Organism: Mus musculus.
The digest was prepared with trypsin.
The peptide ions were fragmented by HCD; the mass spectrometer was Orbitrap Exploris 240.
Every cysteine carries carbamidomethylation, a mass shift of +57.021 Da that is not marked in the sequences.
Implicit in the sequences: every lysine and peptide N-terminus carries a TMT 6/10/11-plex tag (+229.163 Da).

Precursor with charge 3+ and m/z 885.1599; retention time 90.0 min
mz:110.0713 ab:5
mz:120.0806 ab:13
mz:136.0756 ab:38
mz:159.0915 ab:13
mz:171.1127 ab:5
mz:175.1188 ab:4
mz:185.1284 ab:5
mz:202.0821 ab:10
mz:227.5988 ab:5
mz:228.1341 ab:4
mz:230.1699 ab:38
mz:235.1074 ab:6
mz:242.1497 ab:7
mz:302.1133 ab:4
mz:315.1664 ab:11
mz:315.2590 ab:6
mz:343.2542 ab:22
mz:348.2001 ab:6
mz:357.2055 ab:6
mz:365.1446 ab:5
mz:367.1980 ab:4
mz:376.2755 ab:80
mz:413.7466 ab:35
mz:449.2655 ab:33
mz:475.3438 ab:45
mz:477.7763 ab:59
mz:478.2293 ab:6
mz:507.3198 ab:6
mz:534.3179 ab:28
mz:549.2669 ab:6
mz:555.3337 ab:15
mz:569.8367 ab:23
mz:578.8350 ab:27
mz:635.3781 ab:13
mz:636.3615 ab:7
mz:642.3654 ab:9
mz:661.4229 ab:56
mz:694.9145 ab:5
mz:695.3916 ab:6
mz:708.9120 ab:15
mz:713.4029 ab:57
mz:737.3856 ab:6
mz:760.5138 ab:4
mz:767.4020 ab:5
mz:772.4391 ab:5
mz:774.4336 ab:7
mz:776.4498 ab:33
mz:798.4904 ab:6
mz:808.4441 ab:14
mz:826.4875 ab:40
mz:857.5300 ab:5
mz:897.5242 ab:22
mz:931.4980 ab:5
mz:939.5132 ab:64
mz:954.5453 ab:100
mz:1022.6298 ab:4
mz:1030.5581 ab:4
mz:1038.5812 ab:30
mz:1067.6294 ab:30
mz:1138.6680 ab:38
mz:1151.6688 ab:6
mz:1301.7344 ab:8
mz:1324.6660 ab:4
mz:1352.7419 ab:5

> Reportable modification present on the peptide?
None to report.

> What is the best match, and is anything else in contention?
LPDSALAGLAYSNLVYDWVK
Probability correct: 99%
Next best: none in contention

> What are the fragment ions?
- 376.2755: y1 +K
- 475.3438: y2 +V
- 661.4229: y3 +W
- 776.4498: y4 +D
- 939.5132: y5 +Y
- 1038.5812: y6 +V
- 1151.6688: y7 +L
- 1352.7419: y9 +SN
- 343.2542: b1 +L
- 555.3337: b3 +PD
- 642.3654: b4 +S
- 713.4029: b5 +A
- 826.4875: b6 +L
- 897.5242: b7 +A
- 954.5453: b8 +G
- 1067.6294: b9 +L
- 1138.6680: b10 +A
- 1301.7344: b11 +Y
- 695.3916: b5-H2O
- 315.2590: a1
- 798.4904: a6
- 171.1127: internal GL
- 185.1284: internal AL
- 202.0821: internal SN
- 228.1341: internal NL
- 235.1074: internal AY
- 242.1497: internal LAG
- 302.1133: internal DW
- 315.1664: internal SNL
- 365.1446: internal YSN
- 478.2293: internal YSNL
- 136.0756: imm Y
- 159.0915: imm W
- 230.1699: cleaved tag